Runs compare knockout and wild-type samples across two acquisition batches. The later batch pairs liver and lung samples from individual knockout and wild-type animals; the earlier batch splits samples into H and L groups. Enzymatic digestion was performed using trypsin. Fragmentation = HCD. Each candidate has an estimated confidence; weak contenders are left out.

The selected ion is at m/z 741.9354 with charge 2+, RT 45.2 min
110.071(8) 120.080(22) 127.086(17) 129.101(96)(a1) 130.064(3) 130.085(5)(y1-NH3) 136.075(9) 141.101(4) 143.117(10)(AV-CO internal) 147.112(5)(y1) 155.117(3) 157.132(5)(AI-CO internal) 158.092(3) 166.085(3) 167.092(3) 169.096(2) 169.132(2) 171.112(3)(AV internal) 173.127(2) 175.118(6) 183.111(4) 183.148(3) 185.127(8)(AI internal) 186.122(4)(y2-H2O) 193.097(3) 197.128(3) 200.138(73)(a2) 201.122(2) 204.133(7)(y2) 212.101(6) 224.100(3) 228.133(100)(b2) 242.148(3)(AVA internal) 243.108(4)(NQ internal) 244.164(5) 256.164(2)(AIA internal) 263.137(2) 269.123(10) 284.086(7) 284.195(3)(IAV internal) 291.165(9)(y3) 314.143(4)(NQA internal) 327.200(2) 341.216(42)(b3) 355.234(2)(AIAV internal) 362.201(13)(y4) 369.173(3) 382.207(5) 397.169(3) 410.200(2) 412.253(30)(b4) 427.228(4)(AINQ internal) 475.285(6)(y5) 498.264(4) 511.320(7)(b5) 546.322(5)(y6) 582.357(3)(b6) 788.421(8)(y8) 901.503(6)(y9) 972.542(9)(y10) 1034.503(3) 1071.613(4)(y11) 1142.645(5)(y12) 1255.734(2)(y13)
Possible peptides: {"(cam)-VAIAVAINQAIASGK": "75%"}
Measured neutral mass: 1481.856 Da